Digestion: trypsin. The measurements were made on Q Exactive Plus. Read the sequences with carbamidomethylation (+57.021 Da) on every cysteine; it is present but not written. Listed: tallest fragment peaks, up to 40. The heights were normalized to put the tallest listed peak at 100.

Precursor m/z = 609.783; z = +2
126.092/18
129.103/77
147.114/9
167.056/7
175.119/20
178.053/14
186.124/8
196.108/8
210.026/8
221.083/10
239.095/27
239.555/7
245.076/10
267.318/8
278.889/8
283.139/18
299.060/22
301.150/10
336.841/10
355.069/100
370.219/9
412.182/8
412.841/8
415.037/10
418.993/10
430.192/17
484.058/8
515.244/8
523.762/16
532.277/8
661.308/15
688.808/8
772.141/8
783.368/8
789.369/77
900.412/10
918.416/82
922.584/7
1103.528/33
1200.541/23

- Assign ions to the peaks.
  175.119 y1; 532.277 y4; 661.308 y5; 789.369 y7; 918.416 y8; 523.762 y9(2+); 1103.528 y10; 301.150 b3; 430.192 b4; 515.244 y4-NH3; 900.412 y8-H2O; 283.139 b3-H2O; 412.182 b4-H2O; 186.124 int. GK

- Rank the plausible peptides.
  DGKEGAEEIDR [0.99]